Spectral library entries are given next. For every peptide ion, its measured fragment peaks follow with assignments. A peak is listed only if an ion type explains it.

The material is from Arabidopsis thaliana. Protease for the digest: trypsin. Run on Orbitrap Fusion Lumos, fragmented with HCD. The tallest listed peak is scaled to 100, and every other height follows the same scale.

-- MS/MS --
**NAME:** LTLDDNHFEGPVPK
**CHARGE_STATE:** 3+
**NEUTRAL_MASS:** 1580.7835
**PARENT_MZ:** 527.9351
m/z, I, annotation
147.113, 10.5, y1
155.081, 7.2, int(GP)
187.144, 54.5, a2
197.128, 10.3, b2-H2O
201.123, 6.1, int(LD-CO)
215.139, 39.0, b2
226.155, 8.5, y2-H2O
229.118, 4.1, int(LD)
244.165, 86.3, y2
497.307, 13.8, y5
512.763, 8.5, y9++
521.931, 4.5, parent-H2O+++
570.277, 14.9, y10++
626.351, 8.1, y6
627.790, 34.8, y11++
675.328, 3.5, y12-H2O++
675.822, 6.9, y12-NH3++
684.332, 100.0, y12++
725.851, 6.7, y13-H2O++
726.350, 8.9, y13-H2O++ isotope
734.856, 64.4, y13++
773.418, 14.2, y7
910.476, 6.4, y8
1024.511, 3.7, y9
1124.498, 31.6, b10-H2O
1254.570, 3.5, y11
1255.575, 5.3, y11 isotope
Est. probability: 99%

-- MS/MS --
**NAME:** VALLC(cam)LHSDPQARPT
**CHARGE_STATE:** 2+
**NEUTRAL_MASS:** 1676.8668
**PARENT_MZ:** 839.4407
m/z, I, annotation
143.118, 1.4, a2
171.112, 6.3, b2
217.118, 3.6, y2
274.121, 2.1, int(LC(cam))
284.196, 22.5, b3
298.212, 1.5, int(ALL)
340.124, 1.6, int(HSD)
369.285, 4.3, a4
373.219, 3.2, y3
387.205, 3.2, int(LLC(cam))
397.280, 6.3, b4
444.257, 3.0, y4
453.256, 4.0, int(PQAR)
458.242, 2.6, int(ALLC(cam))
504.746, 4.0, y9++
529.315, 3.6, a5
557.310, 9.0, b5
561.287, 1.7, y10++
572.319, 1.3, y5
641.303, 11.7, y11++
669.367, 100.0, y6
697.845, 12.8, y12++
731.384, 11.7, b13++
754.387, 12.6, y13++
779.458, 6.7, a7
779.910, 1.4, b14++
784.393, 10.8, y7
789.906, 6.1, y14++
807.453, 15.3, b7
830.435, 13.2, parent-H2O++
871.425, 32.0, y8
876.473, 1.3, b8-H2O
894.485, 6.7, b8
990.474, 1.7, y9-H2O
991.497, 4.8, b9-H2O
1008.483, 44.6, y9
1009.505, 53.7, b9
1121.567, 19.0, y10
1234.620, 2.5, b11
1281.598, 20.6, y11
1305.658, 2.1, b12
1394.682, 6.1, y12
Est. probability: 99%